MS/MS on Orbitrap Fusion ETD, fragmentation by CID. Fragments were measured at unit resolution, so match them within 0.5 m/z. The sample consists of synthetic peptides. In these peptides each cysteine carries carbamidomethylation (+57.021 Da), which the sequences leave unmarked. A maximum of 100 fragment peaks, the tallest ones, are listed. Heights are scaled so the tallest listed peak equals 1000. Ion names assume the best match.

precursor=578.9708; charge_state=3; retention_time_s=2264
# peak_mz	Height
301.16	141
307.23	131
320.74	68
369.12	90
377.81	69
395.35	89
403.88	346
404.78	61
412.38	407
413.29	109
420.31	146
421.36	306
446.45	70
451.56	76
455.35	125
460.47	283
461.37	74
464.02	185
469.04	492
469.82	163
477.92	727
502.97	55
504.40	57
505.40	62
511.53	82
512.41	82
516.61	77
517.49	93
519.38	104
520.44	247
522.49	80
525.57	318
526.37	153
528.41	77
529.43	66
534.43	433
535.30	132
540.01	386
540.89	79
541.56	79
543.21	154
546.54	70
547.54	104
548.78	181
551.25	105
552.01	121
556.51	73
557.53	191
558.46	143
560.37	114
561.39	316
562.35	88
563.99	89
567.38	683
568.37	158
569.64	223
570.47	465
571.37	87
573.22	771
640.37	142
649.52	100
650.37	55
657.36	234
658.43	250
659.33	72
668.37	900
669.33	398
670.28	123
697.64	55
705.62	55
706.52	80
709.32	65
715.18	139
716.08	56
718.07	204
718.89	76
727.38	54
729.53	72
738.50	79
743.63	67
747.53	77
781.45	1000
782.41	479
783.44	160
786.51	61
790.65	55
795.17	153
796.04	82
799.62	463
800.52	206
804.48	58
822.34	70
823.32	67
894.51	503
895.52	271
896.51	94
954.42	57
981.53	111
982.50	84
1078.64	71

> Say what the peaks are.
307.23 y2 +CK, 420.31 y3 +L, 567.38 y4 +F, 668.37 y5 +T, 781.45 y6 +I, 894.51 y7 +L, 981.53 y8 +S, 1078.64 y9 +P, 540.01 y9^2+, 718.07 y12^2+ +KNN, 799.62 y13^2+ +Y, 301.16 b2 +HY, 543.21 b4 +KN, 657.36 b5 +N, 377.81 b6^2+ +P, 421.36 b7^2+ +S, 954.42 b8 +L, 477.92 b8^2+, 534.43 b9^2+ +I, 658.43 b11^2+ +TF, 715.18 b12^2+ +L, 795.17 b13^2+ +C, 412.38 b7-18^2+, 649.52 b11-18^2+, 573.22 prec-18^3+, 568.37 y4 13C, 669.33 y5 13C, 782.41 y6 13C, 895.52 y7 13C, 982.50 y8 13C

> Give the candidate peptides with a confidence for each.
HYKNNPSLITFLCK, 0.99